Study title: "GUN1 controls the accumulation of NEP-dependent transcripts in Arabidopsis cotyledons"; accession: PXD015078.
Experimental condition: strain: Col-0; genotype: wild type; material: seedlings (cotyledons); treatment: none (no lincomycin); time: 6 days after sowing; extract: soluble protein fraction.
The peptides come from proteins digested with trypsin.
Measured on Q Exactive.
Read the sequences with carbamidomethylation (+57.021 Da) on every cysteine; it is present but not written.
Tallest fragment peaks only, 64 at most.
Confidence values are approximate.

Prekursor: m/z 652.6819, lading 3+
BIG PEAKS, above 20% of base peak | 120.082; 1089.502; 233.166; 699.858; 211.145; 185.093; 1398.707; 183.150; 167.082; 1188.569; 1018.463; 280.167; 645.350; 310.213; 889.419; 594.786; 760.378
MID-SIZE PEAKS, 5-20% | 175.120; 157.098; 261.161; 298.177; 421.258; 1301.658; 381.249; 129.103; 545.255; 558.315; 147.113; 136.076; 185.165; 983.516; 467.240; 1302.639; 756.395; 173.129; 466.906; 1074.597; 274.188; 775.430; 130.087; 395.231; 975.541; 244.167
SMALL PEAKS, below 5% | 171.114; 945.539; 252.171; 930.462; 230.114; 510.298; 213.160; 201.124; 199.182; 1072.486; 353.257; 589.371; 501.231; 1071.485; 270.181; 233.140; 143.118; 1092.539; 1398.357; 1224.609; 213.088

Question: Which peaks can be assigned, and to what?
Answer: y_1 +R = 175.120 | y_2 +V = 274.188 | y_3 +F = 421.258 | y_4 +H = 558.315 | y_5 +S = 645.350 | y_6 +D = 760.378 | y_7 +E = 889.419 | y_8 +E = 1018.463 | y_9 +A = 1089.502 | y_9^2+ = 545.255 | y_10 +V = 1188.569 | y_10^2+ = 594.786 | y_11 +L = 1301.658 | y_12^2+ +P = 699.858 | y_13^2+ +I = 756.395 | b_2 +LF = 261.161 | y_9-H2O = 1071.485 | a_2 = 233.166 | int(VA-CO) = 143.118 | int(PS-CO) = 157.098 | int(PS-H2O) = 167.082 | int(VA) = 171.114 | int(SI-CO) = 173.129 | int(IP-CO) = 183.150 | int(PS) = 185.093 | int(LV-CO) = 185.165 | int(SI) = 201.124 | int(IP) = 211.145 | int(LV) = 213.160 | int(PSI-H2O) = 280.167 | int(PSI) = 298.177 | int(PLV) = 310.213 | int(PLVA) = 381.249 | int(PSIP) = 395.231 | int(PLVAE) = 510.298 | F immonium = 120.082 | y_9-H2O iso1 = 1072.486

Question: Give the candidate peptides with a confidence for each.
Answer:
1) LFPSIPLVAEEDSHFVR - very strong